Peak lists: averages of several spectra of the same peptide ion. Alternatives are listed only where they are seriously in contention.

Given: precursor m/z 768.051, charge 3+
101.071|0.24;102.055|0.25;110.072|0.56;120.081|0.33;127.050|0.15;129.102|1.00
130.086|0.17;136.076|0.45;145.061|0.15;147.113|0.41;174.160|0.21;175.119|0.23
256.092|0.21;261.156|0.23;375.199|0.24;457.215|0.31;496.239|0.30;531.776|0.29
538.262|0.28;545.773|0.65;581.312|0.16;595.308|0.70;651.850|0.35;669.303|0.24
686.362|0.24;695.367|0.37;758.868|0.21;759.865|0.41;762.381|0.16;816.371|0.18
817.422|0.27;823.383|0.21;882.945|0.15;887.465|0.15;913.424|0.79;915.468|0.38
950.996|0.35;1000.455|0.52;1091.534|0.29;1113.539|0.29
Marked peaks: 101.071 [Imm-Q], 102.055 [Imm-E], 110.072 [Imm-H], 120.081 [Imm-F], 127.050 [b2-H2O], 129.102 [y1-H2O], 130.086 [y1-NH3], 136.076 [Imm-Y], 145.061 [b2], 147.113 [y1], 256.092 [b3-H2O], 261.156 [y2], 375.199 [y3], 457.215 [y7^2+], 496.239 [b10^2+], 538.262 [y4], 545.773 [b11^2+], 595.308 [b12^2+], 651.850 [b13^2+], 669.303 [y5], 686.362 [b14-H2O^2+], 695.367 [b14^2+], 762.381 [precursor-NH3^3+], 816.371 [y6], 817.422 [b16^2+], 823.383 [b8], 882.945 [b17^2+], 913.424 [y7], 950.996 [y17^2+], 1000.455 [y8], 1113.539 [y9]
Likeliest peptide: GSEQAGHRPAVVLSPFMYNNK
ID confidence: 0.99
Could also be: none in contention
Mods: none | Share of listed intensity explained: 82% | Backbone bonds with an ion: 14 of 20 | Source protein: Endoribonuclease toxin MazF (mazF, P0AE70)

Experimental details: The material is from Escherichia coli. Dissociation method: HCD.